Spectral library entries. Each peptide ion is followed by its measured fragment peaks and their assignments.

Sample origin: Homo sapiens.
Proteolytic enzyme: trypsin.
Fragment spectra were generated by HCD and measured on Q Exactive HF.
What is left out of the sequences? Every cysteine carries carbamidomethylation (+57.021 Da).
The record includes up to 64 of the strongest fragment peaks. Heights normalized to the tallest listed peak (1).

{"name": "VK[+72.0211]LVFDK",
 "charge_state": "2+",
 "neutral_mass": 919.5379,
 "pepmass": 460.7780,
 "productMz": [214.585,262.140,300.191,314.208,409.206,413.278,508.274,584.249,584.339,621.357,786.890,821.474],
 "relInt": [0.28,0.51,0.72,0.42,1.00,0.49,0.53,0.44,0.32,0.68,0.34,0.55],
 "assignment": ["","y2","b2","K[+72.0211]L internal","y3","b3","y4","","","y5","","y6"]}
How sure: 90%

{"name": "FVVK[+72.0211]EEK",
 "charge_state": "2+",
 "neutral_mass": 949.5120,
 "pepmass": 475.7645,
 "productMz": [215.262,218.150,219.149,223.063,233.092,235.145,247.144,250.118,258.146,261.087,263.142,278.114,299.063,300.194,316.981,353.703,359.024,373.220,387.188,405.198,418.265,429.233,441.186,443.230,449.208,456.256,459.204,520.248,524.254,541.263,565.296,569.339,584.449,602.355,605.314,653.930,655.141,666.347,704.384,706.398,715.437,772.452,773.468,803.441,820.443,836.452],
 "relInt": [0.16,0.14,1.00,0.18,0.22,0.67,0.28,0.33,0.20,0.22,0.12,0.38,0.20,0.16,0.10,0.16,0.13,0.57,0.18,0.11,0.16,0.16,0.15,0.12,0.20,0.65,0.14,0.23,0.11,0.13,0.13,0.34,0.18,0.48,0.34,0.12,0.13,0.67,0.91,0.32,0.12,0.45,0.17,0.23,0.26,0.49],
 "assignment": ["","","a2","","","","b2","","y2-H2O","","","","","","","","","","y3-H2O","y3","","VK[+72.0211]E internal","","","","","","","","","","","","","y4","","","","y5","","","","","","",""]}
How sure: 90%

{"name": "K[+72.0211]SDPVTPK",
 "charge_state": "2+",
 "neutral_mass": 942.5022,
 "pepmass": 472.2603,
 "productMz": [201.123,209.104,214.126,226.155,244.166,260.161,260.192,270.143,288.155,298.177,312.155,339.157,345.214,385.171,391.872,403.183,430.277,440.209,454.164,463.750,541.335,571.303,584.542,584.640,656.357,700.349,703.378,743.395],
 "relInt": [0.08,0.08,0.16,0.16,1.00,0.18,0.08,0.10,0.19,0.11,0.16,0.09,0.33,0.08,0.08,0.32,0.12,0.09,0.10,0.09,0.64,0.09,0.11,0.10,0.11,0.10,0.09,0.34],
 "assignment": ["VT internal","","","y2-H2O","y2","a2","","b2-H2O","b2","PVT internal","DPV internal","","y3","b3-H2O","","b3","","","","prec-NH3++","y5","","","","y6","b6","","y7"]}
How sure: 90%